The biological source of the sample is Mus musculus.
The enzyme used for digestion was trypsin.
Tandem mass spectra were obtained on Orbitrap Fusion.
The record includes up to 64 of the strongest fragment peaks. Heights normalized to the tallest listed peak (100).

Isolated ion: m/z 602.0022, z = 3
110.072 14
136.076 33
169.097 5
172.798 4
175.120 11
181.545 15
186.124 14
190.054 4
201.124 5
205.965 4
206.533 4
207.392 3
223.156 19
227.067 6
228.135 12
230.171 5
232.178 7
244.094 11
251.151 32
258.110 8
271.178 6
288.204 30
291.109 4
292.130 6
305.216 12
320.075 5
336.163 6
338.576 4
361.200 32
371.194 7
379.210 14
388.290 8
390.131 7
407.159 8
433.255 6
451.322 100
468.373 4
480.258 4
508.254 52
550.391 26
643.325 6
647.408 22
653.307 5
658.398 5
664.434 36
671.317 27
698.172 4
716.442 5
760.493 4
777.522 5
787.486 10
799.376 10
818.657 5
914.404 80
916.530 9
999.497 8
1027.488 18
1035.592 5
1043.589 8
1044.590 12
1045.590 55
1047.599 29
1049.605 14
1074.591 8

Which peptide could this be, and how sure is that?
HLQEYQDLLNVK[TMTpro], high, 99%

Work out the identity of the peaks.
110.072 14 Imm-H
136.076 33 Imm-Y
169.097 5 ?
172.798 4 ?
175.120 11 ?
181.545 15 ?
186.124 14 ?
190.054 4 ?
201.124 5 ?
205.965 4 ?
206.533 4 ?
207.392 3 ?
223.156 19 a2
227.067 6 ?
228.135 12 LN internal
230.171 5 ?
232.178 7 ?
244.094 11 QD internal
251.151 32 b2
258.110 8 QE internal
271.178 6 ?
288.204 30 ?
291.109 4 ?
292.130 6 YQ internal
305.216 12 whole tag
320.075 5 ?
336.163 6 b5²⁺
338.576 4 ?
361.200 32 b3-H2O
371.194 7 LQE internal
379.210 14 b3
388.290 8 ?
390.131 7 ?
407.159 8 YQD internal
433.255 6 ?
451.322 100 y1
468.373 4 ?
480.258 4 a4
508.254 52 b4
550.391 26 y2
643.325 6 a5
647.408 22 y3-NH3
653.307 5 b5-H2O
658.398 5 ?
664.434 36 y3
671.317 27 b5
698.172 4 ?
716.442 5 ?
760.493 4 y4-NH3
777.522 5 y4
787.486 10 ?
799.376 10 b6
818.657 5 ?
914.404 80 b7
916.530 9 ?
999.497 8 a8
1027.488 18 b8
1035.592 5 ?
1043.589 8 ?
1044.590 12 ?
1045.590 55 ?
1047.599 29 ?
1049.605 14 ?
1074.591 8 ?

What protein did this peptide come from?
Glial fibrillary acidic protein (Gfap, P03995), residues 342 to 353.